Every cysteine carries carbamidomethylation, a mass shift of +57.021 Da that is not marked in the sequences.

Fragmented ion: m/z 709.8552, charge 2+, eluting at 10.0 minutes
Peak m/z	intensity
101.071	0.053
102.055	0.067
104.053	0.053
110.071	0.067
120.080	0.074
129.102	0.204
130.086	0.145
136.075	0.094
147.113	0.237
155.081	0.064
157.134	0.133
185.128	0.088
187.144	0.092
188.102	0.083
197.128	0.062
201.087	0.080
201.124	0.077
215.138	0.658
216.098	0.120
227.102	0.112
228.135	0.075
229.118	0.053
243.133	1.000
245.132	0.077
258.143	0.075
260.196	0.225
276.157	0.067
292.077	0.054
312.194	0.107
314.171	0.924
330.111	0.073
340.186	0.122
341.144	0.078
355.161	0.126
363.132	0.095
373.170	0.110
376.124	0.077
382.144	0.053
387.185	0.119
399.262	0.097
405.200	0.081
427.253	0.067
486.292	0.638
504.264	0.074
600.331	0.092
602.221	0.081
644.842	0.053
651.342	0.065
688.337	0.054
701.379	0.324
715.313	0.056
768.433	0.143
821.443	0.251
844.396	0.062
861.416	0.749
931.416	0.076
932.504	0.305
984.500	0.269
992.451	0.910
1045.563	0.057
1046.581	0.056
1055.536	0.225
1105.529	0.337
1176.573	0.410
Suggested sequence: LEALMCTNPEIK (prob. 99%)
Calculated mass: 1417.6945 Da | Precursor mass error: +0.9 ppm | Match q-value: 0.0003 | Measured neutral mass: 1417.696 Da | Residues whose order the peaks leave open: L1-E2, P9-E10
Identified fragments:
imm(E): 102.055
imm(M): 104.053
y1-H2O: 129.102
y1-NH3: 130.086
y1: 147.113
int. AL-CO: 157.134
int. AL: 185.128
int. TN-CO: 188.102
int. EA: 201.087
a2: 215.138
int. TN: 216.098
int. PE: 227.102
b2: 243.133
int. LM: 245.132
y2: 260.196
int. MC: 292.077
b3: 314.171
int. PEI: 340.186
int. NPE: 341.144
a4: 399.262
b4: 427.253
y4: 486.292
y5: 600.331
y6: 701.379
y7-NH3: 844.396
y7: 861.416
y8: 992.451
y9: 1105.529
y10: 1176.573

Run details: Experimental condition: material: cells. Proteolysis: trypsin. The measurements were made on Orbitrap Fusion Lumos.